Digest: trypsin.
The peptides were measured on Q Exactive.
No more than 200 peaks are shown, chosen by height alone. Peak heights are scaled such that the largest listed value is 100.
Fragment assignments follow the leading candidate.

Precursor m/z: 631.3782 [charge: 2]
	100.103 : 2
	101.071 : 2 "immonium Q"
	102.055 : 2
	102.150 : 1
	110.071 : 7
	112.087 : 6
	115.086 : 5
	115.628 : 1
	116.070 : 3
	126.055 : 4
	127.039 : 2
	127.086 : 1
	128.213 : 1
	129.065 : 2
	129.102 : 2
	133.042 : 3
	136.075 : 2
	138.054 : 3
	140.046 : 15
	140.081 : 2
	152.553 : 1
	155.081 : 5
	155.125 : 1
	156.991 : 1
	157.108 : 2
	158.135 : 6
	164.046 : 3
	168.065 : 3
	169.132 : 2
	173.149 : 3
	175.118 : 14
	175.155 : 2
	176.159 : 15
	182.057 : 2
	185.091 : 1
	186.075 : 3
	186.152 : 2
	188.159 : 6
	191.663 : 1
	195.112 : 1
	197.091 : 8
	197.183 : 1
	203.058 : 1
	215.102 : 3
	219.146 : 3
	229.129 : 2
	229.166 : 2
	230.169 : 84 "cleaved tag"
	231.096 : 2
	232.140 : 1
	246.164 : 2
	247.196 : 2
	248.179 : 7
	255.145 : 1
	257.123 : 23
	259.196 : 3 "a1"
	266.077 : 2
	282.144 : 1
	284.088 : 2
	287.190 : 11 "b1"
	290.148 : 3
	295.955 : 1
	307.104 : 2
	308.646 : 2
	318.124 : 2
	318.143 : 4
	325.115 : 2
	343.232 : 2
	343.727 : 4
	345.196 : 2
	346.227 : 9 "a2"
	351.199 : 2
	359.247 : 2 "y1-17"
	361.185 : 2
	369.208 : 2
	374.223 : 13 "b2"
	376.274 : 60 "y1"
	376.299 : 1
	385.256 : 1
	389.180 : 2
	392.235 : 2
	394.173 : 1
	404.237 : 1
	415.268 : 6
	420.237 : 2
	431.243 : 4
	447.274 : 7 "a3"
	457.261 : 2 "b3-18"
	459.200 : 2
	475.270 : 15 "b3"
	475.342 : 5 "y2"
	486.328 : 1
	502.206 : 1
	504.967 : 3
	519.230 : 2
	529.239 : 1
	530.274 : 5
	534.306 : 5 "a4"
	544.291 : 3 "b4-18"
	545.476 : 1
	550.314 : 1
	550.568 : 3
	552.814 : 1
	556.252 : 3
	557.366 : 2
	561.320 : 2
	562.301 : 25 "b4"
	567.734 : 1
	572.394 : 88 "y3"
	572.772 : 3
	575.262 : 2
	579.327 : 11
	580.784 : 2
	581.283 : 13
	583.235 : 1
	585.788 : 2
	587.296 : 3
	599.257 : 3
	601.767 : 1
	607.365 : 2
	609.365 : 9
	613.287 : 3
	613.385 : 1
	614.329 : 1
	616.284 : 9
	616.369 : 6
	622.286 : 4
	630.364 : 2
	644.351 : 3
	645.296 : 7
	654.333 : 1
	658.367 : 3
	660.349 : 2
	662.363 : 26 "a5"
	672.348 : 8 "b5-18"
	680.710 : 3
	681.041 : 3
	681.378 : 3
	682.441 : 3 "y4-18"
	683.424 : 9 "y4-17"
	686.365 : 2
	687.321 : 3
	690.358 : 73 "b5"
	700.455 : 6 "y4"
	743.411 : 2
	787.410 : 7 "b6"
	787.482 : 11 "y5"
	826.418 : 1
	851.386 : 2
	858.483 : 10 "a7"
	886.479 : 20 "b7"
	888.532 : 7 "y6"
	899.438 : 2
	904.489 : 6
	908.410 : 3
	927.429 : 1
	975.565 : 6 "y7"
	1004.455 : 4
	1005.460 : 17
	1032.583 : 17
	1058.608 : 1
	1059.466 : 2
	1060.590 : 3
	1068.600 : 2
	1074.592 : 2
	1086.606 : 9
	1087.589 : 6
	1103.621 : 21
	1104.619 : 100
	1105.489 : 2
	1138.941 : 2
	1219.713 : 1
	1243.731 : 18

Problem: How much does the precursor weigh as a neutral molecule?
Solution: 1260.742 Da = 2 × (m/z − 1.00728).

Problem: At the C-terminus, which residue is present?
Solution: K, lysine.

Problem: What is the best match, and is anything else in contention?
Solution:
- (tmt)-GSTSQPVK(tmt): 0.99